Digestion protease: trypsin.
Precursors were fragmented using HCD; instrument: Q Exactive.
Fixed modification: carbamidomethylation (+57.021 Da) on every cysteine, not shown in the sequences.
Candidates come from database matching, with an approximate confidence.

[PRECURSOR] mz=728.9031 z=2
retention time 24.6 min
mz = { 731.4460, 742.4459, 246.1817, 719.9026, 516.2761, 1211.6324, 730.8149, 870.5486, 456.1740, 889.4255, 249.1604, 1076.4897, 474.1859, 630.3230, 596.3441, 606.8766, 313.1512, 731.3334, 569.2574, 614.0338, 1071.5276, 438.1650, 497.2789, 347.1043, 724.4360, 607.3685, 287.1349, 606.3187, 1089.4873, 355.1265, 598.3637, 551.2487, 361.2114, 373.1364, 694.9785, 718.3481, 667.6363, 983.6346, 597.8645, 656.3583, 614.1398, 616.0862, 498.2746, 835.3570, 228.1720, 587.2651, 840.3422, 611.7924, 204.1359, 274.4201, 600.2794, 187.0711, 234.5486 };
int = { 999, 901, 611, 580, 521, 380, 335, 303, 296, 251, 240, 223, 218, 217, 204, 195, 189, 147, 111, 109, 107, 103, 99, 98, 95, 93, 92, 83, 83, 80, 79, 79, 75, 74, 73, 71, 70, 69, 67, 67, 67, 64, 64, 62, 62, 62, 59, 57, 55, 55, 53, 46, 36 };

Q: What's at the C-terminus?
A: Lysine (K)

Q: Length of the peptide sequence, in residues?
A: It contains 13 residues.

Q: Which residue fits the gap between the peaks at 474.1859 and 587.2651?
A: For a gap of 113.0792, the match is leucine or isoleucine (L/I), with residue mass 113.0841.

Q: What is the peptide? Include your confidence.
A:
1. EDQTLKPGKVDVK (very strong)

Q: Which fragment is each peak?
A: 228.1720 y2-H2O, 246.1817 y2, 355.1265 b3-H2O, 361.2114 y3, 373.1364 b3, 456.1740 b4-H2O, 474.1859 b4, 569.2574 b5-H2O, 587.2651 b5, 596.3441 internal-PGKVDV, 597.8645 y11-H2O++, 598.3637 y11-NH3++, 606.3187 b11++, 606.8766 y11++, 719.9026 parent-H2O++, 724.4360 y7-H2O, 742.4459 y7, 870.5486 y8, 983.6346 y9, 1211.6324 b11

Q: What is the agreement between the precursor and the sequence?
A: Using the theoretical m/z of 728.9039, one obtains an error of -1.1 ppm.

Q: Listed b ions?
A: b3, b4, b5 and b11.

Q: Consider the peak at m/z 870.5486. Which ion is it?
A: Ion: y8. m/z: 870.5486. Corresponds to the last 8 residues (KPGKVDVK), charge 1+.